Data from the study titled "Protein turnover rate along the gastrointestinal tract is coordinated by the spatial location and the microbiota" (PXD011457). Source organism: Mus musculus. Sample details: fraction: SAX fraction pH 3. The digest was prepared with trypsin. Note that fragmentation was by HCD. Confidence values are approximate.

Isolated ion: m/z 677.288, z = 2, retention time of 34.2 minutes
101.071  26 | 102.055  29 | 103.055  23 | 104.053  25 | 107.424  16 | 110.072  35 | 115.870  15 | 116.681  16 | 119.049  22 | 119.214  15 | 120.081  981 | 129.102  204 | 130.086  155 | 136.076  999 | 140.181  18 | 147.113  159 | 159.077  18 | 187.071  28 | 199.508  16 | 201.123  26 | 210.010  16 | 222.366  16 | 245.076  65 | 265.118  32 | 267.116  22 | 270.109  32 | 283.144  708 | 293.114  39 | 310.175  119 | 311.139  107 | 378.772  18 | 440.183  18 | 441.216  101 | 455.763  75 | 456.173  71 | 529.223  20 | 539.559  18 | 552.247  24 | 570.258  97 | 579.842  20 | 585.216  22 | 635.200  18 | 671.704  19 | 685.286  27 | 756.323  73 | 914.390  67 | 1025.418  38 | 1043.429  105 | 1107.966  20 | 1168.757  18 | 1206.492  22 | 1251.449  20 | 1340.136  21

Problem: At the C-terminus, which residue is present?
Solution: K, lysine.

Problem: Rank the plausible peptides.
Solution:
#1 FYEGTADEMYK - 0.99

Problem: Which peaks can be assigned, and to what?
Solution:
- 102.055: immonium E
- 104.053: immonium M
- 120.081: immonium F
- 129.102: y(1)-18
- 130.086: y(1)-17
- 136.076: immonium Y
- 147.113: y(1)
- 159.077: internal GT
- 187.071: internal EG
- 245.076: internal DE
- 265.118: internal YE-28
- 283.144: a(2)
- 293.114: internal YE
- 310.175: y(2)
- 311.139: b(2)
- 440.183: b(3)
- 441.216: y(3)
- 552.247: y(4)-18
- 570.258: y(4)
- 685.286: y(5)
- 756.323: y(6)
- 914.390: y(8)
- 1025.418: y(9)-18
- 1043.429: y(9)
- 1206.492: y(10)

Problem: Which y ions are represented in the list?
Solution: y1, y2, y3, y4, y5, y6, y8, y9 and y10.

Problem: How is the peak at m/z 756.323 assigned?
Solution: The annotation at m/z 756.323 is y(6), which stands for the last 6 residues (ADEMYK), charge 1+.